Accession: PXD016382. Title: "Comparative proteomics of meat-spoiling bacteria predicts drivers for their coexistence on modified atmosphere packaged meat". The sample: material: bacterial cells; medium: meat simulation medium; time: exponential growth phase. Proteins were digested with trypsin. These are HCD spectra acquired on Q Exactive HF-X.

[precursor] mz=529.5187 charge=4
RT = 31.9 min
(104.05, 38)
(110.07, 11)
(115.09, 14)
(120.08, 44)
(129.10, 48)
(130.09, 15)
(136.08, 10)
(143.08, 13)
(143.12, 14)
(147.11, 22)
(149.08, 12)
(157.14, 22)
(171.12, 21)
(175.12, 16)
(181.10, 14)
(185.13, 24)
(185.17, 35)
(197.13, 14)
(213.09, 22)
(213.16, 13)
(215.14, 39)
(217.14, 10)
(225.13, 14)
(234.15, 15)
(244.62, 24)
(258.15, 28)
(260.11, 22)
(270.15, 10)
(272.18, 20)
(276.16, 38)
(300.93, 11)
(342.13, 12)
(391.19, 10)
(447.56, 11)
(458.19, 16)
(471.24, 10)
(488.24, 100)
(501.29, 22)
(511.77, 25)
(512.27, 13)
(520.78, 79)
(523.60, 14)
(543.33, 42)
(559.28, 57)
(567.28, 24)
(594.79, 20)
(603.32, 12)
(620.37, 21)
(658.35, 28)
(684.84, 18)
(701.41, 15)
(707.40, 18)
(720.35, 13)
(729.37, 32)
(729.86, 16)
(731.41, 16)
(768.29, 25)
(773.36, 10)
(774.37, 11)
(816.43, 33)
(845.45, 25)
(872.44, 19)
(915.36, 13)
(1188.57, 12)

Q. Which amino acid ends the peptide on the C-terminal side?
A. Residue: lysine (K).

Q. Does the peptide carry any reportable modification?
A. No, there is none to report.

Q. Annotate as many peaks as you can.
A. 104.05 immonium M; 129.10 y1-H2O; 130.09 y1-NH3; 147.11 y1; 244.62 y4++; 258.15 y2-H2O; 260.11 b2; 270.15 int(PTA); 276.16 y2; 342.13 int(PDE); 391.19 y3; 488.24 y4; 559.28 y5; 594.79 b10++; 658.35 y6; 684.84 b12-H2O++; 720.35 b13-H2O++; 1188.57 b10

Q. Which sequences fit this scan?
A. MQEKDKDLAEPTAVAPDEK
ID confidence: 99%

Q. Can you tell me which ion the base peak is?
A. The ion y4 gives the peak at m/z 488.24; it corresponds to the last 4 residues (PDEK), charge 1+.

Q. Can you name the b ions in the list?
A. b2 and b10.

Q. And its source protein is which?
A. ATP-dependent helicase/nuclease subunit A (addA, A0AAW8RAB4, Carnobacterium divergens), residues 791 to 809.